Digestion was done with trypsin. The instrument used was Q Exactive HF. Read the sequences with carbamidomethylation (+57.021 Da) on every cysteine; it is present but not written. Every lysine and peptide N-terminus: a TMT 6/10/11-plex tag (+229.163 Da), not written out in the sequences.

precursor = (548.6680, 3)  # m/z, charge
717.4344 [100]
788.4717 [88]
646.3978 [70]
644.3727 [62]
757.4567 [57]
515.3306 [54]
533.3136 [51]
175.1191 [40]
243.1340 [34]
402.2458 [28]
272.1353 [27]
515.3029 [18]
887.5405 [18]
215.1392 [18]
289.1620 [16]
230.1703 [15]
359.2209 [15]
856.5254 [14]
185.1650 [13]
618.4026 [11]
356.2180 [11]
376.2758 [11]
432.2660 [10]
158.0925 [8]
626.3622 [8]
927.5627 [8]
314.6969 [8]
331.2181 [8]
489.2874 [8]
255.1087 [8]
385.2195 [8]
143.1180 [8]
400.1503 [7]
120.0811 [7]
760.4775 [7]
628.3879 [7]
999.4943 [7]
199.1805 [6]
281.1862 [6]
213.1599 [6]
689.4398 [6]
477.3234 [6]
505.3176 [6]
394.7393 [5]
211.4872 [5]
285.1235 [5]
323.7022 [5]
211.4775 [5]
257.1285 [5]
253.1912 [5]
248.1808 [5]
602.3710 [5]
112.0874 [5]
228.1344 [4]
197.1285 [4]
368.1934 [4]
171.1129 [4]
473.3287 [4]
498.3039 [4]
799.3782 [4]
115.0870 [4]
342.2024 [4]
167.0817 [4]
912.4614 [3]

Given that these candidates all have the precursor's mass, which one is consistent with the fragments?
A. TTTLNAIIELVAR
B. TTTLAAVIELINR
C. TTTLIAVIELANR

TTTLAAVIELINR, choice B. b and y ions that find a matching peak: 5 for A, 15 for B and 6 for C.

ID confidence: very strong
Peak labels: 112.0874 = R-NH3 immonium, 143.1180 = internal AV-CO, 158.0925 = y1-NH3, 171.1129 = internal AV, 175.1191 = y1, 185.1650 = internal VI-CO, 197.1285 = internal TL-H2O, 213.1599 = internal VI, 215.1392 = internal TL, 228.1344 = internal IN, 230.1703 = tag ion, 243.1340 = internal IE, 272.1353 = y2-NH3, 289.1620 = y2, 331.2181 = b1, 342.2024 = internal VIE, 356.2180 = internal IEL, 385.2195 = y3-NH3, 402.2458 = y3, 432.2660 = b2, 498.3039 = y4-NH3, 505.3176 = a3, 515.3029 = b3-H2O, 515.3306 = y4, 533.3136 = b3, 618.4026 = a4, 626.3622 = y5-H2O, 628.3879 = b4-H2O, 644.3727 = y5, 646.3978 = b4, 689.4398 = a5, 717.4344 = b5, 757.4567 = y6, 760.4775 = a6, 788.4717 = b6, 856.5254 = y7, 887.5405 = b7, 927.5627 = y8